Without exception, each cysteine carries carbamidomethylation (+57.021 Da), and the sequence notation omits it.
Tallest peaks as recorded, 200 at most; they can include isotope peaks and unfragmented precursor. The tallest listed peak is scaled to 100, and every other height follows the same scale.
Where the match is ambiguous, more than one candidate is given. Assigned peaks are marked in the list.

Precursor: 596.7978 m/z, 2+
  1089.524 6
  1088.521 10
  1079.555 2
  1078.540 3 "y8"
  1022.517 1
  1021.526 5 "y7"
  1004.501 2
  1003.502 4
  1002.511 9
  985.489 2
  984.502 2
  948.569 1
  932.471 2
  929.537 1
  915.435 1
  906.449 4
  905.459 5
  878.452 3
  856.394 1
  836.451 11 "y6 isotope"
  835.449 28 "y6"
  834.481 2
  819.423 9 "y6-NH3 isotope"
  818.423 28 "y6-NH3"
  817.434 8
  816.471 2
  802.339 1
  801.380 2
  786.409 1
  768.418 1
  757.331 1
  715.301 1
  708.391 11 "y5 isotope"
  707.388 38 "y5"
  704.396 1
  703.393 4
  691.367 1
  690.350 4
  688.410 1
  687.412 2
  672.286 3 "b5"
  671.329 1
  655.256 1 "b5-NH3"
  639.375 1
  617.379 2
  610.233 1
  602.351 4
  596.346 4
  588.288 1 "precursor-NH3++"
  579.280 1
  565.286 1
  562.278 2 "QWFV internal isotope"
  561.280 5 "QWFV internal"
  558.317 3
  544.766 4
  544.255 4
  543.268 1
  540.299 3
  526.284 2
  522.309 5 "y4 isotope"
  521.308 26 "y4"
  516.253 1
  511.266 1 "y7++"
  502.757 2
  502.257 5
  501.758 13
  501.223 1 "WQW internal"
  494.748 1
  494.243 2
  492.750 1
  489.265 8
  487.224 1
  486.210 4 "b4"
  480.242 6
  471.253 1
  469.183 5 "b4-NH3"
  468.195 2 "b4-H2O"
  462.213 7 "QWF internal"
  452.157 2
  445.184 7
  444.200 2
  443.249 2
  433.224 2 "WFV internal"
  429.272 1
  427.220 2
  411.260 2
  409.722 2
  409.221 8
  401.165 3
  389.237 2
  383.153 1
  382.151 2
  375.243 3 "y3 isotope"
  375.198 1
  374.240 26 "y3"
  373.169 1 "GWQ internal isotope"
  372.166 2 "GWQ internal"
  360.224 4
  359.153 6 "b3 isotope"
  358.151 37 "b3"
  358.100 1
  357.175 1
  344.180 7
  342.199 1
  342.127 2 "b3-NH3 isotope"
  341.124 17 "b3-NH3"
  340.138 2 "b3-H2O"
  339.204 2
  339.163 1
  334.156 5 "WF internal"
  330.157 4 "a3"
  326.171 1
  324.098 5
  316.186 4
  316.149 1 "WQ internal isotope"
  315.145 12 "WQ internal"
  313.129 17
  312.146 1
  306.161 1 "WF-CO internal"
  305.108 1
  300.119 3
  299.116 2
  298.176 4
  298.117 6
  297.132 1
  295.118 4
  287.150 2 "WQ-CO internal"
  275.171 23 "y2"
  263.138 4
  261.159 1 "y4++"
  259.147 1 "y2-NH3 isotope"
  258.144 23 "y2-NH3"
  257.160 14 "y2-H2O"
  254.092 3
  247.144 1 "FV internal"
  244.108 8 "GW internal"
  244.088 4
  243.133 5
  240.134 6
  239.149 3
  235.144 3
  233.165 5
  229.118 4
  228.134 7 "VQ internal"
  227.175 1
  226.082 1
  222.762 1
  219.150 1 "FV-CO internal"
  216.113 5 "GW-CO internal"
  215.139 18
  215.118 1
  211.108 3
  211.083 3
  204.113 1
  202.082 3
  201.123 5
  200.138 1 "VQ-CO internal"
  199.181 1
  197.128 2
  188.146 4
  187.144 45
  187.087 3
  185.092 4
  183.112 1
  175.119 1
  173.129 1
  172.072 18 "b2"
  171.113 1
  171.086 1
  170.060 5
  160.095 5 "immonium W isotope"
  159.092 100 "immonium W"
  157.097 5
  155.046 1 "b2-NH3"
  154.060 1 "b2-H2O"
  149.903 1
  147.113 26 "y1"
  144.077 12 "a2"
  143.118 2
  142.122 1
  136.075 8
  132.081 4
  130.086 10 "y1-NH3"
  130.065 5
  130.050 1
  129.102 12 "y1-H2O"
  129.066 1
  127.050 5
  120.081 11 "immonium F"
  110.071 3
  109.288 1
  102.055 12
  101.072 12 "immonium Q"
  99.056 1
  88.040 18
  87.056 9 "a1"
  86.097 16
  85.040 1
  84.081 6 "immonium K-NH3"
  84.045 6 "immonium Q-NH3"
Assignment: NGWQWFVQK
Est. probability: 0.99
Modified residues: none | Formula: C58H77N15O13 | Backbone bonds with an ion: 8 of 8 | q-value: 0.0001 | From protein: NADH dehydrogenase [ubiquinone] iron-sulfur protein 4, mitochondrial (PSYICH_LOCUS11124, A0A9P0D3W8) | Position in protein: 147-155 | Species: Psylliodes chrysocephalus | Observed mass: 1191.581 Da | Order taken from the database: none

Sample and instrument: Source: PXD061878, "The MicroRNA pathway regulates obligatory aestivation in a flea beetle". The sample comes from Psylliodes chrysocephalus. Conditions of this sample: material: whole body, adult females (pool of 4). Proteins were digested with trypsin. Spectra from Q Exactive, fragmentation method HCD.